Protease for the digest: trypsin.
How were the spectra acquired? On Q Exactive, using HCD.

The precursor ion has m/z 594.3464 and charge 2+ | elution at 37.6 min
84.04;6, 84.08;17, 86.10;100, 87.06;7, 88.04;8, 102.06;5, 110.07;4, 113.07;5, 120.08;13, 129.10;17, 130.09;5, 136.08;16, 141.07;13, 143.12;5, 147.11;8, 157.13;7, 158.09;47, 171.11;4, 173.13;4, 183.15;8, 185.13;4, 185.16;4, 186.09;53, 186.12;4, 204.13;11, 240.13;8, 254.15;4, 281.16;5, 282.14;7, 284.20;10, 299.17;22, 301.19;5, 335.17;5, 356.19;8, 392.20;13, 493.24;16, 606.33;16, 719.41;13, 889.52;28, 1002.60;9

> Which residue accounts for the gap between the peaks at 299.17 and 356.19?
For a gap of 57.02, the match is glycine (G), with residue mass 57.02.

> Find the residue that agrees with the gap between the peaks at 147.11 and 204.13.
The gap equals 57.02 and corresponds to glycine (G), which has a residue mass of 57.02.

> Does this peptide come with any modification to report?
Nope.

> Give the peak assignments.
147.11	y1
204.13	y2
335.17	y3
392.20	y4
493.24	y5
606.33	y6
719.41	y7
889.52	y9
1002.60	y10
186.09	b2
299.17	b3
356.19	b4
129.10	y1-H2O
130.09	y1-NH3
186.12	y2-H2O
281.16	b3-H2O
282.14	b3-NH3
87.06	a1
158.09	a2
143.12	IG-CO internal
157.13	AI-CO internal
171.11	IG internal
185.13	AI internal
284.20	IGI internal
84.08	immonium K-NH3
86.10	immonium L/I

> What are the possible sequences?
1) NAIGIILTGMGK, 0.99

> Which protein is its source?
Protein-glutamate methylesterase/protein-glutamine glutaminase (cheB, A3DDL3, Acetivibrio thermocellus), residues 280 to 291.

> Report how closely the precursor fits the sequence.
The mass error is +3.3 ppm, as the calculated m/z is 594.3445.